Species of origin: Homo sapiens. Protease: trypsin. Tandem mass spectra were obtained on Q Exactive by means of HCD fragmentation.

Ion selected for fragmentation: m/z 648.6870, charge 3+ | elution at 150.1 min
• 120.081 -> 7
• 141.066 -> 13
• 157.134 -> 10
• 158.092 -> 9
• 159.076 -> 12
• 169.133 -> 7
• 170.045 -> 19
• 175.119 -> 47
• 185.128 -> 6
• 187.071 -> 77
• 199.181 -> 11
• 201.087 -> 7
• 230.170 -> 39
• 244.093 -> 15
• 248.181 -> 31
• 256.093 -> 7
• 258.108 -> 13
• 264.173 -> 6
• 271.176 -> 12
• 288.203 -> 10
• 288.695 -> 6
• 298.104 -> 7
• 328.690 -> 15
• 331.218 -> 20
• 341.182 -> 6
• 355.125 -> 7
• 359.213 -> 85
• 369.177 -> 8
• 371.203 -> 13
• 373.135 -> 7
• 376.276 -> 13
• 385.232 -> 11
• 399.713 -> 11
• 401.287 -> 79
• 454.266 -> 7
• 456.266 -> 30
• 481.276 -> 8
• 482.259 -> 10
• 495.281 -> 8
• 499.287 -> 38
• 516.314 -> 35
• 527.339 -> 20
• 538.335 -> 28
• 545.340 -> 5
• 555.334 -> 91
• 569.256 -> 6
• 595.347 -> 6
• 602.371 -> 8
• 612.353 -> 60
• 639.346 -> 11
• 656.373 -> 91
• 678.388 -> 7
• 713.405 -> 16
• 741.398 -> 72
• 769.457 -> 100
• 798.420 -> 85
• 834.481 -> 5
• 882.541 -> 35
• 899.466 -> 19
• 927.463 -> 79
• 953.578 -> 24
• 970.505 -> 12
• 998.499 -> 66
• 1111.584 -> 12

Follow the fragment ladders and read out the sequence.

Converting the precursor at m/z 648.6870 (3+) to neutral mass gives 1943.039 Da.

With water plus a proton (19.018) as the starting point, the y ladder from the C-terminus reads:
y1 175.119: +156.101 = R
y2 288.203: +113.084 = L/I
y3 401.287: +113.084 = L/I
y4 516.314: +115.027 = D
What is left from the last y ion to MH+: 1427.73 = unidentified residues

b-ion series, N-terminus onward, starting at 1.007 (a proton):
b1 359.213: +358.206 = E with the terminal +229.16
b2 456.266: +97.053 = P
b3 555.334: +99.068 = V
b4 612.353: +57.019 = G
b5 741.398: +129.045 = E
b6 798.420: +57.022 = G
b7 927.463: +129.043 = E
b8 998.499: +71.036 = A
b9 1111.584: +113.085 = L/I

b 1111.584 plus y 516.314 differs from the neutral mass plus two protons by 317.16 = unidentified residues

Together the steps give (tmt)-EPVGEGEAL[317.16 Da]DLLR, with each open stretch written as its mass. Each L may be isoleucine.

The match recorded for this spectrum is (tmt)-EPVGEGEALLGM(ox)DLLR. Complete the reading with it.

Gap 317.16 -> LGM(ox) (317.141)
The peptide's calculated mass is 1943.024 Da.

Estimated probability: 0.90
Interpreted peaks: 175.119 y1; 288.203 y2; 401.287 y3; 516.314 y4; 359.213 b1; 456.266 b2; 555.334 b3; 612.353 b4; 741.398 b5; 798.420 b6; 927.463 b7; 998.499 b8; 1111.584 b9; 158.092 y1-NH3; 271.176 y2-NH3; 499.287 y4-NH3; 656.373 y6-CH4SO; 769.457 y7-CH4SO; 882.541 y8-CH4SO; 953.578 y9-CH4SO; 331.218 a1; 527.339 a3; 713.405 a5; 899.466 a7; 970.505 a8; 157.134 internal AL-CO; 159.076 internal GE-CO; 185.128 internal AL; 187.071 internal GE; 201.087 internal EA; 244.093 internal GEG; 258.108 internal GEA; 373.135 internal GEGE; 569.256 internal PVGEGE; 230.170 intact tag